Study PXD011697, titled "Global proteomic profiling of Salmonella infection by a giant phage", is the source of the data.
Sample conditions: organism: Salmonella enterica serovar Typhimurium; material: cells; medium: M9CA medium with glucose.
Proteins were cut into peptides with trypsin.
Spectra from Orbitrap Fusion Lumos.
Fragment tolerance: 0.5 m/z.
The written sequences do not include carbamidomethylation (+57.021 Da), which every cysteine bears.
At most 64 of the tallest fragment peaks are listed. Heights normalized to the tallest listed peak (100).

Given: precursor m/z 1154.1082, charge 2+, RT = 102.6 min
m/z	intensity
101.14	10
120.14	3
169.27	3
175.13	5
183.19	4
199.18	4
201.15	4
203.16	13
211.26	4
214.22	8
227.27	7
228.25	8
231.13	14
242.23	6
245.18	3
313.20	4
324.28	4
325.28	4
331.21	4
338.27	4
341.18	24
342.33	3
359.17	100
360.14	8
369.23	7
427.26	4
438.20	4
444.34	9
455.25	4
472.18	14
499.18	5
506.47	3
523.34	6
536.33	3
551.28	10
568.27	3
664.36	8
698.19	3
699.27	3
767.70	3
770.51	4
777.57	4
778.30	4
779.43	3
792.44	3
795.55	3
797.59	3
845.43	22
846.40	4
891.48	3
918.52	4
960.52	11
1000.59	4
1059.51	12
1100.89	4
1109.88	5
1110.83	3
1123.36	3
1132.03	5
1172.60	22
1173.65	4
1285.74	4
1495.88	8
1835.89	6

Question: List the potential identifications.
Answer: MVQIPENPLILVDGSSYLYR, 0.99

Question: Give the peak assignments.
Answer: 359.17 -> b3, 341.18 -> b3-H2O, 845.43 -> y7, 1172.60 -> y10, 231.13 -> b2, 472.18 -> b4, 203.16 -> a2, 1059.51 -> y9, 960.52 -> y8, 551.28 -> b5-H2O, 444.34 -> a4, 1495.88 -> y13, 360.14 -> b3 13C, 1835.89 -> y16, 175.13 -> y1, 918.52 -> y16^2, 1173.65 -> y10 13C, 770.51 -> y6-H2O, 1285.74 -> y11, 846.40 -> y7 13C, 331.21 -> a3, 455.25 -> b4-NH3, 338.27 -> y2, 891.48 -> b8-H2O

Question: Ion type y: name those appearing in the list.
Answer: y1, y2, y7, y8, y9, y10, y11, y13 and y16.

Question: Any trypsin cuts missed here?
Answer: No missed cleavages.

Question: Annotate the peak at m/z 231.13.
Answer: It is b2 at m/z 231.13: the first 2 residues (MV), charge 1+.

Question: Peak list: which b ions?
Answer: b2, b3 and b4.